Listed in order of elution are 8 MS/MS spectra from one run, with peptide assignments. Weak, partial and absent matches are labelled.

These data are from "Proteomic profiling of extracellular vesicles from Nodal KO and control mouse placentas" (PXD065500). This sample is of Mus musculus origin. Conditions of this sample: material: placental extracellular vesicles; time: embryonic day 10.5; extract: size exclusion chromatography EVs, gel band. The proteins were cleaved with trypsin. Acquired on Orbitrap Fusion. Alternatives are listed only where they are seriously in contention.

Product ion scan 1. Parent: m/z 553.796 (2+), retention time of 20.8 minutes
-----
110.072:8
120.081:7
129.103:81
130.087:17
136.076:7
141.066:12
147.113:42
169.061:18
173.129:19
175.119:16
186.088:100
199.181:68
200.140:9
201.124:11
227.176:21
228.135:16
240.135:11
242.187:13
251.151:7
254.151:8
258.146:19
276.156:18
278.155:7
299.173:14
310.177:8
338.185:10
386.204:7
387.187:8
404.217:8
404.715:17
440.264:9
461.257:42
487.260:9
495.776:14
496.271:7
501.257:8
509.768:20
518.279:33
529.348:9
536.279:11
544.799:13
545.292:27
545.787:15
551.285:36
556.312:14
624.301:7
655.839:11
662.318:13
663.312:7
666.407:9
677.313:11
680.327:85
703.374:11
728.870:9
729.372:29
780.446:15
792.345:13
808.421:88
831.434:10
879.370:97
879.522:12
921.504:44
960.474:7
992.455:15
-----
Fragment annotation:
immonium F	120.081
y1-H2O	129.103
y1-NH3	130.087
y1	147.113
b2-NH3	169.061
b2	186.088
int LK	242.187
y2-H2O	258.146
y2	276.156
b3	299.173
y3-H2O	386.204
y3-NH3	387.187
y3	404.217
y6(2+)	404.715
y7(2+)	461.257
y8-NH3(2+)	509.768
y8(2+)	518.279
y4	551.285
b5	556.312
y5-H2O	662.318
y5-H2O 13C	663.312
y5	680.327
b6	703.374
y6	808.421
b7	831.434
y7	921.504
b8	960.474
Suggested sequence: ANLKEFQEK - 99%
Bond coverage: 8 of 8
Taxon: Mus musculus
Observed mass: 1105.577 Da
Residues the ladder does not order: none
Probable co-eluting peptide: VQVNHAAVLR, charge 2, m/z 553.82; its peaks: y1 175.119, b2 228.135, y5 529.348, y6 666.407, y7 780.446, y8 879.522

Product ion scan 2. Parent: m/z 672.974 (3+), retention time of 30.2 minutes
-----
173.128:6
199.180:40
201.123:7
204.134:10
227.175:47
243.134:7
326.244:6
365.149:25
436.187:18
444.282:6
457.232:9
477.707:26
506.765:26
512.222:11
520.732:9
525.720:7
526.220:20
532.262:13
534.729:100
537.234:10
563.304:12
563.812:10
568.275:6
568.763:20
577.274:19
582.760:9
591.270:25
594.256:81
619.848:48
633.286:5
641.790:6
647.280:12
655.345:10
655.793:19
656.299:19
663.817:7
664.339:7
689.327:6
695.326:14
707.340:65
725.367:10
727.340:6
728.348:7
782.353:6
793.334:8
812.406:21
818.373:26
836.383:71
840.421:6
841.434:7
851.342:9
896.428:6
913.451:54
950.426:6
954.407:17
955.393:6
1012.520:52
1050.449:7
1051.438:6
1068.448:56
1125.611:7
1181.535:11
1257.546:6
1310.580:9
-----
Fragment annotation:
b6	577.274
b11-H2O	1050.449
b11-H2O 13C	1051.438
b11	1068.448
b12-H2O	1181.535
Suggested sequence: SGSLMTGLM[Oxidation]SSMSGALSVGMP - 50%; SGSLM[Oxidation]TGLMSSMSGALSVGMP - 5%
Same sequence; the site is what is uncertain.
Observed mass: 2015.900 Da

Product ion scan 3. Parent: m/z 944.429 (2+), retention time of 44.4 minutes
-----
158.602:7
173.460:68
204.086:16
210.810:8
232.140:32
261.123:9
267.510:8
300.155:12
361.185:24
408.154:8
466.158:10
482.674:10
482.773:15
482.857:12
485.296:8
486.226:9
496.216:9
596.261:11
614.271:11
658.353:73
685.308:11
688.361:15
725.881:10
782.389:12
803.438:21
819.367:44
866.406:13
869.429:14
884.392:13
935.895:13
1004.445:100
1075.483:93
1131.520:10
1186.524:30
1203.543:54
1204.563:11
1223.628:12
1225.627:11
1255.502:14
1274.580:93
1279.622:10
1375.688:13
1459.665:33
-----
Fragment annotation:
y2	232.140
b3	300.155
y3	361.185
y6	658.353
b7	685.308
y7	819.367
b9-H2O	866.406
y9	1004.445
y10	1075.483
y11-NH3	1186.524
y11	1203.543
y11 13C	1204.563
y12	1274.580
y14	1459.665
Suggested sequence: GLEEGQAQAGQC[+58.0055]PSLEGR - 90%
Taxon: Mus musculus
Observed mass: 1886.843 Da

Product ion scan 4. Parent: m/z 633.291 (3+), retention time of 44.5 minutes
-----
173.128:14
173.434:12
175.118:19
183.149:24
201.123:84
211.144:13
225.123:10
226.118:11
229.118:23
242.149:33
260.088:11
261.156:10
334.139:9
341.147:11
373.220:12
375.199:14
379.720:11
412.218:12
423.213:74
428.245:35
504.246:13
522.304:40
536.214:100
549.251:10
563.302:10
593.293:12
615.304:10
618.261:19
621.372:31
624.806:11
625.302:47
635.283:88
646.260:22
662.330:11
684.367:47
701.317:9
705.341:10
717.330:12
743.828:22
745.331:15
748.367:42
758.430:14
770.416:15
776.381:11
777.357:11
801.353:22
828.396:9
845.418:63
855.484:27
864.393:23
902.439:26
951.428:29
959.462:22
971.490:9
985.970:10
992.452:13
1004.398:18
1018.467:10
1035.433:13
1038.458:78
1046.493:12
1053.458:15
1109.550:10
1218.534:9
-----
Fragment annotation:
int PL-CO	183.149
int PL	211.144
b2-NH3	225.123
b2	242.149
int SGD	260.088
y2	261.156
y3	375.199
b4-H2O	412.218
y7(2+)	423.213
y4	536.214
b5	593.293
y5-NH3	618.261
y5	635.283
y6	748.367
y7-NH3	828.396
y7	845.418
y8	902.439
y9	959.462
b11-H2O	1035.433
y10	1046.493
b11	1053.458
y12	1218.534
Suggested sequence: IQSTYSGDSGGPLVC[+58.0055]NNK - 90%
Taxon: Mus musculus
Observed mass: 1896.851 Da

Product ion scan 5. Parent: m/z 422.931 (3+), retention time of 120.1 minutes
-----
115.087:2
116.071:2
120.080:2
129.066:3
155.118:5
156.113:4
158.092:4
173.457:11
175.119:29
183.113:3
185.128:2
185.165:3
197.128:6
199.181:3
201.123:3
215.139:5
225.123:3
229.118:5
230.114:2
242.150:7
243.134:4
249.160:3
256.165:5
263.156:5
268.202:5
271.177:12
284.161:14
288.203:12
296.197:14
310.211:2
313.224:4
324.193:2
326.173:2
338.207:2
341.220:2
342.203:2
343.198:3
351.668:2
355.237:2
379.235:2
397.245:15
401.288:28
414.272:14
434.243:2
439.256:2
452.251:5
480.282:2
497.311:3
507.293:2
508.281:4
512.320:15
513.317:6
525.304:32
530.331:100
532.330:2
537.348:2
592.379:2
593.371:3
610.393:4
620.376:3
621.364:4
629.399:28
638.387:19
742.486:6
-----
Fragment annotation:
y1-NH3	158.092
y1	175.119
int VAA	242.150
a4	313.224
b4	341.220
a6	497.311
b6-H2O	507.293
b6	525.304
a7	610.393
b7-H2O	620.376
y5	629.399
b7	638.387
y6	742.486
Suggested sequence: VVAAPSLRRAAR - 60%; NKLKYLAFLR at M+1 - 20%
The evidence is split between these peptides.
Observed mass: 1265.771 Da

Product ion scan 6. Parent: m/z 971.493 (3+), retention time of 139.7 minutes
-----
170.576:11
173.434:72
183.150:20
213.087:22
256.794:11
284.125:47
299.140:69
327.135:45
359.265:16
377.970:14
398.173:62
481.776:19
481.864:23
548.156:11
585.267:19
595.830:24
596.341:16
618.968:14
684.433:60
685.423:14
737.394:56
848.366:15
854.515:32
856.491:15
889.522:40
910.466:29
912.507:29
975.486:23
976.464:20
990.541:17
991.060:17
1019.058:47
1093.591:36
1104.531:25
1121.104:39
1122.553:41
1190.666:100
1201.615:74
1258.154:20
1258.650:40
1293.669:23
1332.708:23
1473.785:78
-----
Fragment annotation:
a2	299.140
b2	327.135
y3	359.265
b3	398.173
y6	684.433
y17(2+)	912.507
y19(2+)	990.541
y20(2+)	1019.058
y22(2+)	1121.104
y23(2+)	1201.615
y24(2+)	1258.154
y24(2+) 13C	1258.650
y25(2+)	1293.669
Suggested sequence: YYALC[+58.0055]GFGGVLSC[+58.0055]GLTHTAVVPLDLVK - 90%
Taxon: Mus musculus
Observed mass: 2911.457 Da

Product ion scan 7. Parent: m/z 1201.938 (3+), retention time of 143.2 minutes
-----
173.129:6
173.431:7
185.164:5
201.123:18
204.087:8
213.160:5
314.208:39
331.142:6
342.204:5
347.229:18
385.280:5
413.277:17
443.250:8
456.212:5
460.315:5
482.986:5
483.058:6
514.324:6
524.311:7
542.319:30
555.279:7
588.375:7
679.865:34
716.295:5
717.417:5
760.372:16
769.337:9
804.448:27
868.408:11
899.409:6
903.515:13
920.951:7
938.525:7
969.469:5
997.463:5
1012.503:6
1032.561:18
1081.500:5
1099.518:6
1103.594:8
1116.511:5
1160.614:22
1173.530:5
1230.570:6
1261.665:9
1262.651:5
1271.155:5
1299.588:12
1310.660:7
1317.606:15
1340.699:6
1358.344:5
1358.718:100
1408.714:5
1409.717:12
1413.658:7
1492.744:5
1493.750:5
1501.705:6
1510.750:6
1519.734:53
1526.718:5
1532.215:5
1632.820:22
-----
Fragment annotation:
a2	173.129
int LV-CO	185.164
b2	201.123
int LV	213.160
b3	314.208
int LVE	342.204
y3	347.229
a4	385.280
b4	413.277
int PTGAE	456.212
y4	460.315
a5	514.324
b5-H2O	524.311
b5	542.319
int PTGAEV	555.279
y5	588.375
y13(2+)	679.865
y6	717.417
y14(2+)	760.372
y7	804.448
y8	903.515
b9	938.525
y9	1032.561
y10	1103.594
y11	1160.614
y12	1261.665
y12 13C	1262.651
b12	1310.660
y13-H2O	1340.699
y13	1358.718
b13	1409.717
b14-H2O	1492.744
b14-NH3	1493.750
b14	1510.750
y14	1519.734
y15	1632.820
Suggested sequence: SLLVEPEGLENEVTFNSLLC[+58.0055]PTGAEVSEQISLK - 90%
Taxon: Mus musculus
Observed mass: 3602.792 Da

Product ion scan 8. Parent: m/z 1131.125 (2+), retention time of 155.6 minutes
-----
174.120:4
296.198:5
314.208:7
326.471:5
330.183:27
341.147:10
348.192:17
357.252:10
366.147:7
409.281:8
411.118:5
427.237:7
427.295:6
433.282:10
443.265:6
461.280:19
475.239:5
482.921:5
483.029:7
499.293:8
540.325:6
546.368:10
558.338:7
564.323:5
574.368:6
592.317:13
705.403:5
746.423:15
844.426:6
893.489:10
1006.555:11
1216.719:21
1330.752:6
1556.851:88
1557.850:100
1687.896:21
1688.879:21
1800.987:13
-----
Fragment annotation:
int SLI-H2O	296.198
int SLI	314.208
b3-H2O	330.183
int PEN	341.147
b3	348.192
y3	357.252
int SLIL	427.295
a4	433.282
b4-H2O	443.265
b4	461.280
a5	546.368
b5	574.368
b6	705.403
y6	746.423
y7	893.489
y8	1006.555
y10	1216.719
y11	1330.752
y13	1556.851
y13 13C	1557.850
y14	1687.896
y14 13C	1688.879
y15	1800.987
Suggested sequence: FSLILMPENPILFNFQPLK - 99%
Bond coverage: 10 of 18
Taxon: Mus musculus
Observed mass: 2260.235 Da
Residues the ladder does not order: F1-L3, P7-E8, P10-I11, N14-Q16, P17-K19